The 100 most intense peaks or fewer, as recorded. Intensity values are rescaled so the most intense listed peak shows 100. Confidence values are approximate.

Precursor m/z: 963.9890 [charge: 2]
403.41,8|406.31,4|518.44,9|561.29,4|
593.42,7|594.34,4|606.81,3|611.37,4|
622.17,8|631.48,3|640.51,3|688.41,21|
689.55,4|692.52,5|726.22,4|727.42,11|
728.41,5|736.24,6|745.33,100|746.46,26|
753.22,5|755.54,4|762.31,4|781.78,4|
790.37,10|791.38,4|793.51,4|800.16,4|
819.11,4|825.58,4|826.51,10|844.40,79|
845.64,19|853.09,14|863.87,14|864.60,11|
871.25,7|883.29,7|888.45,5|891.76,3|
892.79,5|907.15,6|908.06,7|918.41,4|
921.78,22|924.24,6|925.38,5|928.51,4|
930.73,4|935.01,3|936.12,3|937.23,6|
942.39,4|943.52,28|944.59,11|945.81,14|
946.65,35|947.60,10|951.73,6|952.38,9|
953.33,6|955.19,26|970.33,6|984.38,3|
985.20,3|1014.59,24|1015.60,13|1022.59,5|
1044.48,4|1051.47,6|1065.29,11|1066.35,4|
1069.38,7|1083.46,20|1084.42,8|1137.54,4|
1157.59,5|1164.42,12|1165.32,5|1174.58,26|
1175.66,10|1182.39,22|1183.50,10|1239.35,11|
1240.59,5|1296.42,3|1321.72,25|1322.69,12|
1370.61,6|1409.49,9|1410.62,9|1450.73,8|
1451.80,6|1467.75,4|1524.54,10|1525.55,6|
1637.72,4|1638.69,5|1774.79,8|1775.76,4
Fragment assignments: 403.41 y3 | 518.44 y4 | 631.48 y5 | 688.41 y6 | 745.33 y7 | 844.40 y8 | 943.52 y9 | 1014.59 y10 | 1174.58 y11 | 1321.72 y12 | 1450.73 y13 | 790.37 y14(2+) | 863.87 y15(2+) | 753.22 b6 | 984.38 b8 | 1083.46 b9 | 1182.39 b10 | 1296.42 b12 | 1409.49 b13 | 1524.54 b14 | 1637.72 b15 | 1774.79 b16 | 727.42 y7-H2O | 826.51 y8-H2O | 1157.59 y11-NH3 | 1164.42 b10-H2O | 955.19 parent-H2O(2+) | 689.55 y6 iso1 | 746.46 y7 iso1 | 944.59 y9 iso1 | 1015.60 y10 iso1 | 1084.42 b9 iso1 | 1165.32 b10-H2O iso1 | 1175.66 y11 iso1 | 1183.50 b10 iso1 | 1322.69 y12 iso1 | 1410.62 b13 iso1 | 1451.80 y13 iso1 | 1525.55 b14 iso1 | 1638.69 b15 iso1 | 1775.76 b16 iso1
Peptide candidates:
- ISFEEFC(cam)AVVGGLDIHK(+6) (prob. 0.99)
Elemental formula: C81[13C]6H133N21O26S | Calculated mass: 1925.9653 Da | Mass error: -0.9 ppm | Intensity explained: 62% | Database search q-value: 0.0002 | Protein match: Calcineurin subunit B type 1 (Ppp3r1, Q63810) | Protein positions: 148-164 | Measured neutral mass: 1925.963 Da | Stretches of unproven order: I1-S2

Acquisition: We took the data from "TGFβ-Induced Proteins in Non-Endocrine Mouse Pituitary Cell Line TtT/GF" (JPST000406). The sample is from Mus musculus. Conditions of this sample: strain: TtT/GF; material: cultured cells; silac mix: vehicle (light) and SB431542 TGFβ receptor I inhibitor (heavy); fraction: fraction 4. The protease here was trypsin. The mass spectrometer used for acquisition was LTQ Orbitrap. Low-resolution MS/MS; allow 0.5 m/z on fragment masses.